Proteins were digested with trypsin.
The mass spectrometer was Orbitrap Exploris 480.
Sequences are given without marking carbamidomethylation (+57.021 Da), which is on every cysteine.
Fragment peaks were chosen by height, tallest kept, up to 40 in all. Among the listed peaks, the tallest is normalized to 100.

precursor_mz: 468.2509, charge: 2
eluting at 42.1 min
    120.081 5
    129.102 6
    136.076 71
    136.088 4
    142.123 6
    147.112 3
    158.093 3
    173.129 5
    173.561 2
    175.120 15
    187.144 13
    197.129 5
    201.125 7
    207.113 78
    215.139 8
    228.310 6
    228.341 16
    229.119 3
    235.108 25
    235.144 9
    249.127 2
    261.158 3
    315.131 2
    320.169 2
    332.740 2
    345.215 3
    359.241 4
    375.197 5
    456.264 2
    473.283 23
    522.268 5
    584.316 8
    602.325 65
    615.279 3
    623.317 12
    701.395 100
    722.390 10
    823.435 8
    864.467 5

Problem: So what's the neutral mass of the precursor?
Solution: By the relation M = (m/z − 1.00728) × 2, M is 934.487 Da.

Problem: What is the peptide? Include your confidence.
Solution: AYVENALR, probability 0.99

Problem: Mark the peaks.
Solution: [(136.076, "immonium Y"), (158.093, "y1-NH3"), (175.120, "y1"), (201.125, "internal-VE-CO"), (207.113, "a2"), (229.119, "internal-VE"), (235.108, "b2"), (315.131, "internal-ENA"), (359.241, "y3"), (473.283, "y4"), (584.316, "y5-H2O"), (602.325, "y5"), (701.395, "y6"), (864.467, "y7")]
Probable second peptide in the scan: ITVTFNNK/2 at m/z 468.76, with y1 147.112, b2 215.139, y2 261.158, y3 375.197, y4 522.268, y5 623.317, y7 823.435